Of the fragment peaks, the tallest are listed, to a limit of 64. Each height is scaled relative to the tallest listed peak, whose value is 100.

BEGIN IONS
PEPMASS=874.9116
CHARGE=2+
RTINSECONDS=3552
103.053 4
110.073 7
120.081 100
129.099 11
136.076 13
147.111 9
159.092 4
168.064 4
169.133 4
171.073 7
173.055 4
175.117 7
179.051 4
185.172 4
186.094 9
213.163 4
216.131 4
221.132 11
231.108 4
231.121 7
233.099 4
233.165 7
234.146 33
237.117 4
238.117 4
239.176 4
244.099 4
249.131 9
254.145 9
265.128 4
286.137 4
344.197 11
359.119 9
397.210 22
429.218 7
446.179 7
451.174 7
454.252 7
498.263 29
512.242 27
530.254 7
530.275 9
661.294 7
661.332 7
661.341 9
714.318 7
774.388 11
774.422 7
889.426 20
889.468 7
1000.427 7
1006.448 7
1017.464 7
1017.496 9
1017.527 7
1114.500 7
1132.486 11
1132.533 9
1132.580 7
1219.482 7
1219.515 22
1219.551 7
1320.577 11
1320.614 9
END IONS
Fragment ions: 120.081 imm(F) | 136.076 imm(Y) | 147.111 y1 | 216.131 y2-H2O | 234.146 y2 | 254.145 a3 | 359.119 int. DQD | 397.210 y3 | 429.218 b4 | 498.263 y4 | 512.242 b5-H2O | 530.254 b5 | 661.332 y5 | 714.318 b7-H2O | 774.388 y6 | 889.426 y7 | 1017.496 y8 | 1114.500 y9-H2O | 1132.533 y9 | 1219.551 y10 | 1320.577 y11
Proposed sequence: (pyro)-QGLFTSDQDLYTYSK
Probability: 99%
Alternatives: none in contention
Mods: cyclisation to pyroglutamate on the N-terminus
Matched intensity: 55%
Cleavages seen: 11 of 14
Measured neutral mass: 1747.809 Da
Order not fixed by the main ion series: Q1-F4

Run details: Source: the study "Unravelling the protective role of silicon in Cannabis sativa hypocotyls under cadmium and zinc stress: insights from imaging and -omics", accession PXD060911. The sample comes from Cannabis sativa. Sample conditions: material: hypocotyl; treatment: cadmium + silicon. The enzyme used for digestion was trypsin. Run on TripleTOF 6600, fragmented with CID.